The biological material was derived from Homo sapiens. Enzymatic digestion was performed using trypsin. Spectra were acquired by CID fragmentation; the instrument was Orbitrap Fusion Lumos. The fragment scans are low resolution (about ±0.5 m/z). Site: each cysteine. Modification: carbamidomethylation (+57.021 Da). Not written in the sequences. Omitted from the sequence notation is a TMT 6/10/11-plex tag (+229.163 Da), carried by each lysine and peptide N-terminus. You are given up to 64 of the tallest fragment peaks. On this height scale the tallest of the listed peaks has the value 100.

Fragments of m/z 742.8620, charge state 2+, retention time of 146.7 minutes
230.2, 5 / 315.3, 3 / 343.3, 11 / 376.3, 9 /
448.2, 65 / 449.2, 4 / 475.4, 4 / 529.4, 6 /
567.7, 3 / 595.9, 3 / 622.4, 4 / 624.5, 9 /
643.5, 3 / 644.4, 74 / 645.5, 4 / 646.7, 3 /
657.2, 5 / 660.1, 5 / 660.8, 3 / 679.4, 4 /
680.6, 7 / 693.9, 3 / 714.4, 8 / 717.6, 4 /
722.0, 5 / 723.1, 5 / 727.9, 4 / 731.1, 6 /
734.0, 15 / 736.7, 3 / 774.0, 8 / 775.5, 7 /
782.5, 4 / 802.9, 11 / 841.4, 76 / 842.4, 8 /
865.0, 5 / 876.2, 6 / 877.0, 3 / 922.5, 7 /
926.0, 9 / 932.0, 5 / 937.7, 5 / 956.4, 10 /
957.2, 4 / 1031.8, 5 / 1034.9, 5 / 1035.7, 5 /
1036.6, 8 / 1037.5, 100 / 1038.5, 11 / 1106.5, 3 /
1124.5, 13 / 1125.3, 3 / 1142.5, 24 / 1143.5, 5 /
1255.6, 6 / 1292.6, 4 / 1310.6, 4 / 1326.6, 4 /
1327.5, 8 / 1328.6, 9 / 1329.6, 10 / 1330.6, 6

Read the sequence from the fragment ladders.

The precursor ion at m/z 742.8620 carries charge 2+, so its neutral mass is 1483.709 Da.

y ions: C-terminus first, starting mass water plus a proton (19.018):
y ion 448.2: +429.2 = a gap, left open
y ion 841.4: +393.2 = a gap, left open
y ion 956.4: +115.0 = D
y ion 1142.5: +186.1 = W
Mass difference, last y ion to MH+: 342.2 = L/I with the terminal +229.16

b ladder (N-terminus first), start = proton (1.007):
b1 343.3: +342.3 = L/I with the terminal +229.16
b2 529.4: +186.1 = W
b3 644.4: +115.0 = D
b4 775.5: +131.1 = M
b5 922.5: +147.0 = F
b6 1037.5: +115.0 = D
b8 1310.6: +273.1 = a gap that may be C(+57.02) + L/I, or S + W (this step gives no order)
Last b ion to whole peptide (MH+, less water): 156.1 = R

Putting the steps together: LWDMFD<273.1>R. This is not a full sequence. L stands for leucine or isoleucine, which have the same mass.

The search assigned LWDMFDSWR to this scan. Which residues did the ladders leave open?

- SW: calculated 273.111, observed 273.1
Total: 1483.712 Da calculated, 1483.709 Da from the precursor.

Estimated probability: 0.99
Fragment matches:
b6 1037.5
y6 841.4
b3 644.4
y3 448.2
y8 1142.5
prec-18^2 734.0
b7 or y8-18 1124.5
b1 343.3
b6 M+1 1038.5
y7 956.4
y6 M+1 842.4
b4 775.5
b5 922.5
b2 529.4
y8 M+1 1143.5
b8 1310.6
b8-18 1292.6
b3 M+1 645.5
y3 M+1 449.2
y7 M+1 957.2
a1 315.3
b7-18 1106.5